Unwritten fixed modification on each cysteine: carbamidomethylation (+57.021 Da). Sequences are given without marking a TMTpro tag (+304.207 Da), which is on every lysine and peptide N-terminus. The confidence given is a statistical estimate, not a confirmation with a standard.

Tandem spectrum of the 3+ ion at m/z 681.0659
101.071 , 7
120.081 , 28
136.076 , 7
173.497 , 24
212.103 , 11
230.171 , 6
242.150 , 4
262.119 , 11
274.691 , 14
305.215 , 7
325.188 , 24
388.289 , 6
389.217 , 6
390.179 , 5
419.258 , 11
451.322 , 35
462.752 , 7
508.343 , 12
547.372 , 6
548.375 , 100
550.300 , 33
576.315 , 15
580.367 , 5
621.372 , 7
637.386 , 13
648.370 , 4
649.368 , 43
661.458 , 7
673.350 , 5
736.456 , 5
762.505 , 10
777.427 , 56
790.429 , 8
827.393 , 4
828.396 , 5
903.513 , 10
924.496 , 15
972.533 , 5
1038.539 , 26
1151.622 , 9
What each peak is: y1+ +K 451.322, y2+ +P 548.375, y2++ 274.691, y3+ +L 661.458, y4+ +T 762.505, b1+ +N 419.258, b2+ +M 550.300, b3+ +V 649.368, b4+ +Q 777.427, b5+ +F 924.496, b6+ +N 1038.539, b7+ +L 1151.622, a3+ 621.372, int LQ 242.150, int FN 262.119, int QFN 390.179, immonium Q 101.071, immonium F 120.081, intact tag 305.215
Best match: NMVQFNLQTLPK
Posterior probability: 99%
Mods: only the fixed ones
Intensity explained: 69%
Source protein: Eukaryotic translation initiation factor 3 subunit D (Eif3d, O70194)
Neutral mass: 2040.176 Da
Order taken from the database: none

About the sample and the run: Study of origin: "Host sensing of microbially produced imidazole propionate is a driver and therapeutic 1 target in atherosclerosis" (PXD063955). The sample material stems from Mus musculus. Protease for the digest: trypsin. The instrument in this experiment was Orbitrap Fusion; ions were fragmented by HCD.